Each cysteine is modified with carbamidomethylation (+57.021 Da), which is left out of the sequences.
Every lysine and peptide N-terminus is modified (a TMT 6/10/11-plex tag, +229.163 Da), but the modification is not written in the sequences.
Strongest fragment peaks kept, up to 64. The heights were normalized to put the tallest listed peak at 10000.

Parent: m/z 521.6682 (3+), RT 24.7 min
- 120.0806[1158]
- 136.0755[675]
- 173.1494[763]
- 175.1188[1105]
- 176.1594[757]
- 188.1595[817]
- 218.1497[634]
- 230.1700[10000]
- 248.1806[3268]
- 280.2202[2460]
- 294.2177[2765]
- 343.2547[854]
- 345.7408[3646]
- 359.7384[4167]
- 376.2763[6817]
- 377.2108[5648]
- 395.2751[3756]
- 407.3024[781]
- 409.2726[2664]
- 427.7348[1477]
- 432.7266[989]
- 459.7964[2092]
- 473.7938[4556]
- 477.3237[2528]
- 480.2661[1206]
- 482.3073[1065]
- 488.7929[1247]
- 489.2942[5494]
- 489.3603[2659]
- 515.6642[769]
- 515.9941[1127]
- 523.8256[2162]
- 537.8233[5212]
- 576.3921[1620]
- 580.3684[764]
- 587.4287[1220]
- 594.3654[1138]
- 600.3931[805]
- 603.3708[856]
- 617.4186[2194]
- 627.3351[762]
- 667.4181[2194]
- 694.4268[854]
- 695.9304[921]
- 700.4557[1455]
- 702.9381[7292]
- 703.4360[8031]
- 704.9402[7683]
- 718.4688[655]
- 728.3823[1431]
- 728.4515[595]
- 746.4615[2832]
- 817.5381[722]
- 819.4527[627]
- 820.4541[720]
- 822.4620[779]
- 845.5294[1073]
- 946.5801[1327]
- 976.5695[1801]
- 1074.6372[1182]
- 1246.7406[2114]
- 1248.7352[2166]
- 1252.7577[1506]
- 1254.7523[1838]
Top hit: KMVEQLK
Confidence: secure
Could also be: n/a
PTMs: only the fixed ones; Chemical formula: C62[13C]12H130N13[15N]3O17S; Calculated mass: 1561.9834 Da; Mass error: -0.4 ppm; Explained intensity: 41%; Bonds covered: 6 of 6; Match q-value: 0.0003
Identified fragments: whole tag = 230.17 | b1^2+ = 294.22 | b2^2+ = 359.74 | y1 = 376.28 | b3^2+ = 409.27 | b4^2+ = 473.79 | y6^2+ = 488.79 | y2 = 489.36 | precursor-H2O^3+ = 515.66 | precursor-NH3^3+ = 515.99 | b5^2+ = 537.82 | b1 = 587.43 | b6^2+ = 594.37 | y3-NH3 = 600.39 | y3 = 617.42 | b2-H2O = 700.46 | b2 = 718.47 | y4-H2O = 728.45 | y4 = 746.46 | b3 = 817.54 | y5 = 845.53 | b4 = 946.58 | y6 = 976.57 | b5 = 1074.64

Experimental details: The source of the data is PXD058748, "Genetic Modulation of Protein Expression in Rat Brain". Taxonomy: Rattus norvegicus. Conditions of this sample: material: whole brain. Digestion protease: trypsin. Fragmentation: HCD; instrument: Orbitrap Fusion.